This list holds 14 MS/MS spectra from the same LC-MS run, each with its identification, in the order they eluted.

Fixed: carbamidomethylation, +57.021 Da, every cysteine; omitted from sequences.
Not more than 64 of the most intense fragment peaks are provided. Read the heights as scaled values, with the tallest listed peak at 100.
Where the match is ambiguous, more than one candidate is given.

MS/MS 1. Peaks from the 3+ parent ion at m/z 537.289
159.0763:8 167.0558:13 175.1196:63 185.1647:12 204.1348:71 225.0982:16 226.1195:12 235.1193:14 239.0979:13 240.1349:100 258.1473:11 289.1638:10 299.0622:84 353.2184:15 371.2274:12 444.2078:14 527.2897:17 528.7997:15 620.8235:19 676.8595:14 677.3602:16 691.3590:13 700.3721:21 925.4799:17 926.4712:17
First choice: EKIADKPHTLSADGK (confidence 0.90)
Modified residues: none
Calculated mass: 1608.8471 Da
Backbone bonds with an ion: 6 of 14
Measured neutral mass: 1608.845 Da
Ions assigned:
b2-H2O: 240.1349
y2: 204.1348
y9: 925.4799
y10++: 527.2897
y13++ iso1: 677.3602
b3-H2O: 353.2184
y13++: 676.8595
internal PH: 235.1193
y7: 691.3590
b3: 371.2274
b2: 258.1473
internal SA: 159.0763

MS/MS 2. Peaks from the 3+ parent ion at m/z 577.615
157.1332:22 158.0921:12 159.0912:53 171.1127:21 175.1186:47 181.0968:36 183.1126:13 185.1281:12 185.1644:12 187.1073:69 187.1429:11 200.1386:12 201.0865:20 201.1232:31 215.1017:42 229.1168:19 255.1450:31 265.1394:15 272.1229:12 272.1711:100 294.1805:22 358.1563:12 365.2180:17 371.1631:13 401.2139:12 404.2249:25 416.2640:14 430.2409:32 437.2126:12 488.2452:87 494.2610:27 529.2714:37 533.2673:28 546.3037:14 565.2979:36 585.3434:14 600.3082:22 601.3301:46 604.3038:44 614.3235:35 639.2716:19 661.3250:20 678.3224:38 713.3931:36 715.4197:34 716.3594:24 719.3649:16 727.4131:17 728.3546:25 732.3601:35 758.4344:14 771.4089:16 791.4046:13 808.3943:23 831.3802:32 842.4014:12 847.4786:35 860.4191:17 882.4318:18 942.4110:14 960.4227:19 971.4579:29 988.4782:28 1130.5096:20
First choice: KATINGWEDDLSEPR (confidence 0.99)
Modified residues: none
Calculated mass: 1729.8271 Da
Backbone bonds with an ion: 9 of 14
Measured neutral mass: 1729.823 Da
Ions assigned:
y2: 272.1711
y4: 488.2452
imm W: 159.0912
y1: 175.1186
y5: 601.3301
y7: 831.3802
y2-NH3: 255.1450
y6: 716.3594
b10: 1130.5096
y8: 960.4227
b7: 771.4089
y8-H2O: 942.4110
b2-NH3: 183.1126
y1-NH3: 158.0921
y3: 401.2139
b2: 200.1386
Another precursor seems to contribute: DVLSAAGMGAQQAETAGR, 3+, precursor 578.28. Ions: b2 215.1017, y4 404.2249, y5 533.2673, y6 604.3038, y7 732.3601, y8 860.4191, y10 988.4782

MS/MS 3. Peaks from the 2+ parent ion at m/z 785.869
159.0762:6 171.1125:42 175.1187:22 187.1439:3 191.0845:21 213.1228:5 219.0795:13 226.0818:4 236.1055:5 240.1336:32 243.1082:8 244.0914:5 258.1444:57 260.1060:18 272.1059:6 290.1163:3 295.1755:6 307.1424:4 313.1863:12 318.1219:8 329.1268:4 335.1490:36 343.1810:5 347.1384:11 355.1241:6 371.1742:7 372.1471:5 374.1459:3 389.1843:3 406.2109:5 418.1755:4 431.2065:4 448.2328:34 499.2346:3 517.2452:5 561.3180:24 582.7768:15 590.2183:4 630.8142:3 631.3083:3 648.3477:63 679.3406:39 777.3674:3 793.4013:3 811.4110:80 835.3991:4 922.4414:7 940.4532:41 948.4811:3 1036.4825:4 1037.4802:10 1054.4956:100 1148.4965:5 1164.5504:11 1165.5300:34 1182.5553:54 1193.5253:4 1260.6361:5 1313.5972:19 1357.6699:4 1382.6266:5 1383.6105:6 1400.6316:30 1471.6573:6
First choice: VASMQNEYSLLCR (confidence 0.99)
Modified residues: only the fixed ones
Calculated mass: 1569.7279 Da
Backbone bonds with an ion: 12 of 12
Measured neutral mass: 1569.723 Da
Ions assigned:
y8: 1054.4956
y6: 811.4110
y5: 648.3477
b3: 258.1444
y9: 1182.5553
b2: 171.1125
y7: 940.4532
y2: 335.1490
y9-NH3: 1165.5300
y3: 448.2328
b3-H2O: 240.1336
y11: 1400.6316
y4: 561.3180
y1: 175.1187
internal SM-CO: 191.0845
y10: 1313.5972
internal MQ: 260.1060
y9-H2O++: 582.7768
internal SM: 219.0795
internal SMQ: 347.1384
y9-H2O: 1164.5504
y2-NH3: 318.1219
internal QN: 243.1082
b4-H2O: 371.1742
y7-H2O: 922.4414
internal ASM-H2O: 272.1059
y11-NH3: 1383.6105
y12: 1471.6573
internal AS: 159.0762
internal NE: 244.0914
y6++: 406.2109
y11-H2O: 1382.6266
b5: 517.2452
y3-NH3: 431.2065
internal ASMQ: 418.1755
internal NE-H2O: 226.0818
internal SMQ-H2O: 329.1268
y8-H2O: 1036.4825
b4: 389.1843
y6-H2O: 793.4013
internal MQN: 374.1459
b5-H2O: 499.2346
internal ASM: 290.1163

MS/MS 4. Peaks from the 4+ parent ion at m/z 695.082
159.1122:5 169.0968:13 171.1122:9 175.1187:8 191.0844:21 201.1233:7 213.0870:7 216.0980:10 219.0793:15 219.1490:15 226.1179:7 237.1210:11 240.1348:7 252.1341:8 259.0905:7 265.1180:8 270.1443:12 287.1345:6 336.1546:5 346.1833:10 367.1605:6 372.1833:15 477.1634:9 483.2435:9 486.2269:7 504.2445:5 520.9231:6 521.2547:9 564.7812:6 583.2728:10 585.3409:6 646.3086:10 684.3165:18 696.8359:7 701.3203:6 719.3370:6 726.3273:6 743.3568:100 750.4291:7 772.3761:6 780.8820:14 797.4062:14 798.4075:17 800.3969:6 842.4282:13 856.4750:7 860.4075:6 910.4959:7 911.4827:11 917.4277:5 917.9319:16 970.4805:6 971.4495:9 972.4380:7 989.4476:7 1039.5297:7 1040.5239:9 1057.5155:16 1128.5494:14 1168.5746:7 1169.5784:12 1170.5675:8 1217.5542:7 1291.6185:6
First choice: IGSVGGESTNSLDPATYASQVPYHNGR (confidence 0.99)
Modified residues: none
Calculated mass: 2776.3052 Da
Backbone bonds with an ion: 14 of 26
Measured neutral mass: 2776.299 Da
Ions assigned:
y6: 743.3568
y9: 1057.5155
y6++: 372.1833
y10: 1128.5494
y14++: 780.8820
y7: 842.4282
internal PA: 169.0968
internal PAT: 270.1443
internal TY-CO: 237.1210
y5: 646.3086
y3: 346.1833
internal TN: 216.0980
y4: 483.2435
b11-H2O: 971.4495
y14+++ iso1: 521.2547
b2: 171.1122
internal TY: 265.1180
y1: 175.1187
internal PAT-H2O: 252.1341
b11: 989.4476
b3-H2O: 240.1348
b13: 1217.5542
internal DP: 213.0870
y12++: 696.8359
internal SL: 201.1233
y14-NH3++: 772.3761
y8: 970.4805
y11: 1291.6185
internal ASQ: 287.1345
y14+++: 520.9231
y10++: 564.7812
y6-NH3: 726.3273
internal PATYA: 504.2445
internal ATY: 336.1546
Another precursor seems to contribute: SMEEIITGTYDK, 2+, precursor 693.83. Ions: b2 219.0793, b4 477.1634, y5 583.2728, y6 684.3165, y7 797.4062, y9 1039.5297, y10 1168.5746

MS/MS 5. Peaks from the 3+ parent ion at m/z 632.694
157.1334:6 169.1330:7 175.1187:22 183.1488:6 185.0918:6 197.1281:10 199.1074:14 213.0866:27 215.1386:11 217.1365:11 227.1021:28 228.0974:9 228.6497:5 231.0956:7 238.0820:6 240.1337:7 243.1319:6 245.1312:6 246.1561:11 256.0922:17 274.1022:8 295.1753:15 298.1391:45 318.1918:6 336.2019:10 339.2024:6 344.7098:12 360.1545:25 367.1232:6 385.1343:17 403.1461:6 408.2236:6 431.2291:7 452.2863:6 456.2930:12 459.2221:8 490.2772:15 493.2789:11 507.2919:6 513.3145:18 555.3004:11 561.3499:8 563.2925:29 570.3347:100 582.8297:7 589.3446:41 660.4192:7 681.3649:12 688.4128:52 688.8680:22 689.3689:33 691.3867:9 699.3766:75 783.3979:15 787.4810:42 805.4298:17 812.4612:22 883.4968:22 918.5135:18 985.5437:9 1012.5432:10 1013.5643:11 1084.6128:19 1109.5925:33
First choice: VPAAIHVVPEALEGGPIAR (confidence 0.99)
Modified residues: none
Calculated mass: 1895.0629 Da
Backbone bonds with an ion: 15 of 18
Measured neutral mass: 1895.060 Da
Ions assigned:
y6: 570.3347
y7: 699.3766
b7: 688.4128
internal PEA: 298.1391
b8: 787.4810
b6: 589.3446
y11: 1109.5925
internal PE: 227.1021
y9: 883.4968
y1: 175.1187
y8: 812.4612
b11: 1084.6128
y5: 513.3145
b6++: 295.1753
internal PAAIH: 490.2772
internal PE-CO: 199.1074
y4: 456.2930
y7-H2O: 681.3649
b7++: 344.7098
y2: 246.1561
internal LE-CO: 215.1386
y11++: 555.3004
b2: 197.1281
y10: 1012.5432
internal HVV: 336.2019
a6: 561.3499
a2: 169.1330
internal PAA: 240.1337
a7: 660.4192
b5: 452.2863
b4: 339.2024
b10++: 507.2919
internal LE: 243.1319
y4++: 228.6497
Another precursor seems to contribute: DGTEIPDFVLNKPQYR, 3+, precursor 631.32. Ions: b3 274.1022, b4 403.1461, y4 563.2925, y5 691.3867, y6 805.4298, y7 918.5135

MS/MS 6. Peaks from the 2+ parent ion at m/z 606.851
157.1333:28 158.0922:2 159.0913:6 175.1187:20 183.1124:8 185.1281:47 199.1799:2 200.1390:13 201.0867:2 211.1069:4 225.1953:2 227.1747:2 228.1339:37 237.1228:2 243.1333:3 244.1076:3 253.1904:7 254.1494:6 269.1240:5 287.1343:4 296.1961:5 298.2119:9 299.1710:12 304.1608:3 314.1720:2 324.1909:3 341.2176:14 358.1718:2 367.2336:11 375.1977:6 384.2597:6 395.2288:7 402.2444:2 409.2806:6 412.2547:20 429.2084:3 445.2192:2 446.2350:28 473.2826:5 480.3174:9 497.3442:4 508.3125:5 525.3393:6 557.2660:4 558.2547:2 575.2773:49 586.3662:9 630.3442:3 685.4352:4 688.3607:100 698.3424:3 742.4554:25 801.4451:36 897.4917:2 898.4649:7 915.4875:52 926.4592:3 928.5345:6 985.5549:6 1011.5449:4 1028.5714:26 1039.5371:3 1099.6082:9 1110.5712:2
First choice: LALNIIEAAER (confidence 0.99)
Modified residues: none
Calculated mass: 1211.6874 Da
Backbone bonds with an ion: 10 of 10
Measured neutral mass: 1211.687 Da
Ions assigned:
y6: 688.3607
y8: 915.4875
y5: 575.2773
b2: 185.1281
internal LN: 228.1339
y7: 801.4451
y4: 446.2350
a2: 157.1333
y9: 1028.5714
y1: 175.1187
b4: 412.2547
internal LNI: 341.2176
internal LN-CO: 200.1390
internal ALN: 299.1710
b3: 298.2119
y10: 1099.6082
b4-NH3: 395.2288
y8-NH3: 898.4649
b5: 525.3393
y3: 375.1977
a4: 384.2597
b5-NH3: 508.3125
y9-NH3: 1011.5449
y2-NH3: 287.1343
a5: 497.3442
y5-H2O: 557.2660
y2: 304.1608
internal IE: 243.1333
y4-NH3: 429.2084
y3-NH3: 358.1718
y1-NH3: 158.0922
internal II-CO: 199.1799
internal EA: 201.0867
internal II: 227.1747
y5-NH3: 558.2547
internal IEA: 314.1720

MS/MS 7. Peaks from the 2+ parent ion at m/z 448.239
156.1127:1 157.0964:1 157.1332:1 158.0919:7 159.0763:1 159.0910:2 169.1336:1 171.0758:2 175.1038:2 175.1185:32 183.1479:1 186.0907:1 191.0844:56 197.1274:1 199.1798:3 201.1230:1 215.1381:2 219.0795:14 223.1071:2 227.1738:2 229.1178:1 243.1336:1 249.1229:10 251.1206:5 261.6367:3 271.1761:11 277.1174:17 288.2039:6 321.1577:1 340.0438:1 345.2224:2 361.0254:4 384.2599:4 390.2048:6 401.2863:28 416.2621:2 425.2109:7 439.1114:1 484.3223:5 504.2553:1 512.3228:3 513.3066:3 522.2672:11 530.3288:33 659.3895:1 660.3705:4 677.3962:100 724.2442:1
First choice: SMFELLR (confidence 0.99)
Modified residues: none
Calculated mass: 894.4633 Da
Backbone bonds with an ion: 5 of 6
Measured neutral mass: 894.463 Da
Ions assigned:
y5: 677.3962
a2: 191.0844
y4: 530.3288
y1: 175.1185
y3: 401.2863
internal FE: 277.1174
b2: 219.0795
y2-NH3: 271.1761
internal FE-CO: 249.1229
y1-NH3: 158.0919
internal FEL: 390.2048
y2: 288.2039
y5-NH3: 660.3705
y3-NH3: 384.2599
y4-NH3: 513.3066
y4-H2O: 512.3228
internal LL-CO: 199.1798
internal LL: 227.1738
internal EL-CO: 215.1381
internal EL: 243.1336
y5-H2O: 659.3895

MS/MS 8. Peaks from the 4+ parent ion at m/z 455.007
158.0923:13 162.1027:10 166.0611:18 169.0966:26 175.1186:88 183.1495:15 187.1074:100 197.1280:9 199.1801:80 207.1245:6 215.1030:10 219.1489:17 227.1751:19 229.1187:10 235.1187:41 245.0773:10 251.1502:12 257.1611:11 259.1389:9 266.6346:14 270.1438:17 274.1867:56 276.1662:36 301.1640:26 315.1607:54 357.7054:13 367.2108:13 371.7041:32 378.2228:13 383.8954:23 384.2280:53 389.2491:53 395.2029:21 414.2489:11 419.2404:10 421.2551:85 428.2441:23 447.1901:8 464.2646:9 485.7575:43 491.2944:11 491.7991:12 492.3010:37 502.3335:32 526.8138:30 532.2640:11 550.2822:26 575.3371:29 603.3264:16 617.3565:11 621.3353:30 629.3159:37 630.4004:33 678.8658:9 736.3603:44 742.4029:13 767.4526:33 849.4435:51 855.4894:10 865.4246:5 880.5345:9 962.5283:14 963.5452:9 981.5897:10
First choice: LLPHSGLHIIDEAFVR (confidence 0.98)
Modified residues: none
Calculated mass: 1815.9996 Da
Backbone bonds with an ion: 9 of 15
Measured neutral mass: 1815.999 Da
Ions assigned:
y1: 175.1186
y3: 421.2551
a2: 199.1801
y2: 274.1867
y7: 849.4435
y6: 736.3603
internal PHSGLH: 629.3159
y5: 621.3353
b8++: 428.2441
internal HSGL: 395.2029
b2: 227.1751
y5-H2O: 603.3264
y8: 962.5283
y1-NH3: 158.0923
y2-NH3: 257.1611
b8-H2O++: 419.2404
b8: 855.4894
y12++: 678.8658
Another precursor seems to contribute: DVPATLHQLLTR, 3+, precursor 455.26. Ions: b2 215.1030, y2 276.1662, y3 389.2491, y4 502.3335, y6 767.4526, y7 880.5345

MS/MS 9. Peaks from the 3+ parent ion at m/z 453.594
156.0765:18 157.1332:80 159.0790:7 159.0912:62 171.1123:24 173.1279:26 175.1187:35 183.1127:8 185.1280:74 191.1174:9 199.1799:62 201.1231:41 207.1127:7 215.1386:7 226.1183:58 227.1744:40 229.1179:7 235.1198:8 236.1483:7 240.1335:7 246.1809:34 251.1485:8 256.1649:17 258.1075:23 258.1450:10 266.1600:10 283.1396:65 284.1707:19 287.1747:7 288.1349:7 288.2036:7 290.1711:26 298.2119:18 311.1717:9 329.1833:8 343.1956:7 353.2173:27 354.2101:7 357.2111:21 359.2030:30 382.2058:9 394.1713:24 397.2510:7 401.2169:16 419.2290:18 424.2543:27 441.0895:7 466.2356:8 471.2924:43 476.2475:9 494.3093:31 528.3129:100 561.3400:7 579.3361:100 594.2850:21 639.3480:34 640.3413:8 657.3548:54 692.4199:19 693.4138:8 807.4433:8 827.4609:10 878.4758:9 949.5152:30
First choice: IAFSLGLEGPQVK (confidence 0.99)
Modified residues: none
Calculated mass: 1357.7606 Da
Backbone bonds with an ion: 8 of 12
Measured neutral mass: 1357.760 Da
Ions assigned:
y5: 528.3129
a2: 157.1332
b2: 185.1280
internal GPQ: 283.1396
y6: 657.3548
y4: 471.2924
y6-H2O: 639.3480
y2: 246.1809
y3-NH3: 357.2111
b4: 419.2290
b4-H2O: 401.2169
internal SLG: 258.1450
y8: 827.4609
internal GPQV: 382.2058
y6++: 329.1833
y10+++: 343.1956
internal SLG-H2O: 240.1335
y4++: 236.1483
Another precursor seems to contribute: ILALAADIPHLGR, 3+, precursor 453.94. Ions: y1 175.1187, b2 227.1744, b3 298.2119, y5 579.3361, y6 692.4199, y7 807.4433, y9 949.5152

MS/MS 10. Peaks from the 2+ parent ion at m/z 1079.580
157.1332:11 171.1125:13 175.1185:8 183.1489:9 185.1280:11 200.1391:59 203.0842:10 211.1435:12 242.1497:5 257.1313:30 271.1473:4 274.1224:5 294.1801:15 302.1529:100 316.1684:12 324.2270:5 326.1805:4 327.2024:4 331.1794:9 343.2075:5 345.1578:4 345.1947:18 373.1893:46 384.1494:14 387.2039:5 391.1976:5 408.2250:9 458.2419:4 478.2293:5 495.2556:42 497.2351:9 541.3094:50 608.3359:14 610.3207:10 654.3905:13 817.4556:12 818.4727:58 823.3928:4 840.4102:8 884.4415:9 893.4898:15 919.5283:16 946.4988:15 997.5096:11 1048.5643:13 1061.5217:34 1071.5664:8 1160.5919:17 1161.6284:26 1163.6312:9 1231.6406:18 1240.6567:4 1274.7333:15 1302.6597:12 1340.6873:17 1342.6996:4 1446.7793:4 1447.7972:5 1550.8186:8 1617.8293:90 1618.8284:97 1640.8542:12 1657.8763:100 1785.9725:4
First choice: GLMAKPNGDIIETPIISNFK (confidence 0.99)
Modified residues: none
Calculated mass: 2157.1504 Da
Backbone bonds with an ion: 14 of 19
Measured neutral mass: 2157.145 Da
Ions assigned:
y15: 1657.8763
b3: 302.1529
internal AK: 200.1391
y7: 818.4727
b4: 373.1893
y4: 495.2556
a4: 345.1947
b13: 1340.6873
y8: 919.5283
y11: 1274.7333
y2: 294.1801
y16++: 893.4898
y5: 608.3359
internal PNGD: 384.1494
b2: 171.1125
y9: 1048.5643
internal LMA: 316.1684
y15-NH3: 1640.8542
internal PI: 211.1435
b10: 997.5096
internal PNGDII: 610.3207
internal MA: 203.0842
y3: 408.2250
internal MAK: 331.1794
internal PI-CO: 183.1489
internal PNGDI: 497.2351
b15: 1550.8186
internal PII: 324.2270
y3-NH3: 391.1976
y4-NH3: 478.2293
y16: 1785.9725
y13: 1446.7793

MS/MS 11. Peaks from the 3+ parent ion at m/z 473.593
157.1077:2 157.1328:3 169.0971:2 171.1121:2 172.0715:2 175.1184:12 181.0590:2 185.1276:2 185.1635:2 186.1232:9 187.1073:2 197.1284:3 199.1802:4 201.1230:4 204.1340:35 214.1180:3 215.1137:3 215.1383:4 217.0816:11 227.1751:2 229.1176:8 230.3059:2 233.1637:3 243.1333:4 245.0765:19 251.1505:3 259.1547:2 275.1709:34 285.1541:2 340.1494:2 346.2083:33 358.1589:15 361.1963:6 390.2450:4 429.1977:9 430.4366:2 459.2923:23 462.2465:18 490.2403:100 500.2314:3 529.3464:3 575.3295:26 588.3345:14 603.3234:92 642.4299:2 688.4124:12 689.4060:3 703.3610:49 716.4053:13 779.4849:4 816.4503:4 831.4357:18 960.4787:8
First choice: RFGELLDELAAGK (confidence 0.99)
Modified residues: none
Calculated mass: 1417.7565 Da
Backbone bonds with an ion: 9 of 12
Measured neutral mass: 1417.757 Da
Ions assigned:
b4: 490.2403
b5: 603.3234
y7: 703.3610
y2: 204.1340
y3: 275.1709
y4: 346.2083
a5: 575.3295
y5: 459.2923
internal DE: 245.0765
a4: 462.2465
b7: 831.4357
internal LDE: 358.1589
y6: 588.3345
b6: 716.4053
a6: 688.4124
internal DE-CO: 217.0816
internal DELA: 429.1977
y2-H2O: 186.1232
internal LD: 229.1176
b8: 960.4787
b3: 361.1963
internal LD-CO: 201.1230
internal LL-CO: 199.1802
internal EL-CO: 215.1383
internal EL: 243.1333
y8: 816.4503
internal LA-CO: 157.1328
internal LDE-H2O: 340.1494
internal LA: 185.1276
internal LL: 227.1751
y2-NH3: 187.1073

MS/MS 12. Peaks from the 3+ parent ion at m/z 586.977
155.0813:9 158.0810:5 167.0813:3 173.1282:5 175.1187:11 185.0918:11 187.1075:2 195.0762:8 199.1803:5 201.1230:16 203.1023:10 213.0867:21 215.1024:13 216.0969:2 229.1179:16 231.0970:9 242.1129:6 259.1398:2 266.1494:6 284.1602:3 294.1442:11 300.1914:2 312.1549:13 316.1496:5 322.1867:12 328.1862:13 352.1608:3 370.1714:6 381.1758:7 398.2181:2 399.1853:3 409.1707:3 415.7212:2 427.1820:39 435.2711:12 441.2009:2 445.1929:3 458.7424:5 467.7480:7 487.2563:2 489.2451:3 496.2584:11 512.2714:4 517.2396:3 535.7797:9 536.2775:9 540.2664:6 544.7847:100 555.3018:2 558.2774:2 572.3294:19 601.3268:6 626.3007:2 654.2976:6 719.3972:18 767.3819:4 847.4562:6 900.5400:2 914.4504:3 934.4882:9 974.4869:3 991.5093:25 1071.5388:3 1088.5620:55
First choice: ETVDLIPGSQFHLFR (confidence 0.99)
Modified residues: none
Calculated mass: 1757.9101 Da
Backbone bonds with an ion: 12 of 14
Measured neutral mass: 1757.909 Da
Ions assigned:
y9++: 544.7847
y9: 1088.5620
b4-H2O: 427.1820
y8: 991.5093
b2-H2O: 213.0867
y4: 572.3294
y5: 719.3972
internal TV: 201.1230
internal DL: 229.1179
internal VDL: 328.1862
internal VD: 215.1024
b3-H2O: 312.1549
y3: 435.2711
y2: 322.1867
y1: 175.1187
y8++: 496.2584
a2: 203.1023
b2: 231.0970
internal PG: 155.0813
y7: 934.4882
y9-H2O++ iso1: 536.2775
y9-H2O++: 535.7797
y7++: 467.7480
y10++: 601.3268
y6: 847.4562
internal PGSQ: 370.1714
internal PGS: 242.1129
internal PGSQFH: 654.2976
b5-H2O: 540.2664
internal TV-CO: 173.1282
y7-H2O++: 458.7424
internal TVD: 316.1496
b4: 445.1929
y9-NH3: 1071.5388
y8-NH3: 974.4869
internal PGSQF: 517.2396
y8-H2O++: 487.2563
internal SQ: 216.0969
y6-NH3++: 415.7212
internal FHL: 398.2181
b5: 558.2774
internal VD-CO: 187.1075
y4-NH3: 555.3018

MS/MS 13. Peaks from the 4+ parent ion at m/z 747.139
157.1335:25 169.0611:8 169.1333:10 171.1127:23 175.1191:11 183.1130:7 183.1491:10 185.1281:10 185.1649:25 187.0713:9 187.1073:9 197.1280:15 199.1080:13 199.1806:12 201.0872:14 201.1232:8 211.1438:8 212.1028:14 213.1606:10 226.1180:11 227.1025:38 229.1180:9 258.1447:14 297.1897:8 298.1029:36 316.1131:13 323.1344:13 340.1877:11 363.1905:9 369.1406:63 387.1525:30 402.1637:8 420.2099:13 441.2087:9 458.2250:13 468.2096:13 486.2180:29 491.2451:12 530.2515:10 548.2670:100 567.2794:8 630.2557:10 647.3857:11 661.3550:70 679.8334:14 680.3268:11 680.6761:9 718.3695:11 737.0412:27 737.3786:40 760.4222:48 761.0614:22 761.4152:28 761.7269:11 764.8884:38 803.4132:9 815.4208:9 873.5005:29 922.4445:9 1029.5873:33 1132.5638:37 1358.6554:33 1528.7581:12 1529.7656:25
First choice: EGEAVPEIIAHVQEDPEIGVLVLGAGTDK (confidence 0.90)
Modified residues: none
Calculated mass: 2984.5342 Da
Backbone bonds with an ion: 13 of 28
Measured neutral mass: 2984.527 Da
Ions assigned:
y6: 548.2670
y7: 661.3550
b4-H2O: 369.1406
y8: 760.4222
internal PE: 227.1025
b3-H2O: 298.1029
y11: 1029.5873
b4: 387.1525
y9: 873.5005
b5: 486.2180
internal IA-CO: 157.1335
internal VL-CO: 185.1649
internal AV: 171.1127
internal VP: 197.1280
internal EA: 201.0872
b5-H2O: 468.2096
internal PE-CO: 199.1080
y4: 420.2099
b3: 316.1131
a5: 458.2250
y5: 491.2451
internal PEI: 340.1877
internal IA: 185.1281
internal VL: 213.1606
y6-H2O: 530.2515
internal VP-CO: 169.1333
b17++: 922.4445
b2: 187.0713
y3: 363.1905
b2-H2O: 169.0611

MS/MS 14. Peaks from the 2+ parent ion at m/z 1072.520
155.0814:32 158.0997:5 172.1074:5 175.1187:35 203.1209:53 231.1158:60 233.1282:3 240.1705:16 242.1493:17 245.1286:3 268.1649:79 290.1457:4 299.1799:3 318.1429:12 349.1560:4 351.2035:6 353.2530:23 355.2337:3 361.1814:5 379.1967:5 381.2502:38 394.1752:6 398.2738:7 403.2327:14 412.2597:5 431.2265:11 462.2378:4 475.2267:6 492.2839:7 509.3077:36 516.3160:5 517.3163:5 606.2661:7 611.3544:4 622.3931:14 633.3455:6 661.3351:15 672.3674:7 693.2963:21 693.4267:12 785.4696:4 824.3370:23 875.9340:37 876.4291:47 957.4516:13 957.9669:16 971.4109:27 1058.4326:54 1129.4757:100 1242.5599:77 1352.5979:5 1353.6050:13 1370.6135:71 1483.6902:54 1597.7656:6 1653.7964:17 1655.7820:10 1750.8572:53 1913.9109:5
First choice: MVYPGLLQLASFMSMNADR (confidence 0.99)
Modified residues: none
Calculated mass: 2143.0264 Da
Backbone bonds with an ion: 16 of 18
Measured neutral mass: 2143.025 Da
Ions assigned:
y10: 1129.4757
internal PGL: 268.1649
y11: 1242.5599
y12: 1370.6135
b2: 231.1158
y13: 1483.6902
y9: 1058.4326
a2: 203.1209
y16: 1750.8572
y16++ iso1: 876.4291
internal PGLL: 381.2502
y16++: 875.9340
internal PGLLQ: 509.3077
y1: 175.1187
internal PG: 155.0814
y8: 971.4109
y7: 824.3370
y6: 693.2963
y15: 1653.7964
internal LQ: 242.1493
b6: 661.3351
internal PGLLQL: 622.3931
y12-NH3: 1353.6050
y17++: 957.4516
internal YPG: 318.1429
internal YPGL: 431.2265
y5: 606.2661
y4: 475.2267
a6: 633.3455
b3: 394.1752
y17: 1913.9109
y12-H2O: 1352.5979
y3: 361.1814
y2: 290.1457
internal LLQ: 355.2337

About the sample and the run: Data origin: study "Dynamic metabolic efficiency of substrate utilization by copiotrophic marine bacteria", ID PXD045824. Species listed for the study: Alteromonas macleodii and Ruegeria pomeroyi DSS-3. Conditions of this sample: strain: DSS-3; material: cells; medium: acetate. Digestion: trypsin. Instrument of acquisition: Orbitrap Fusion.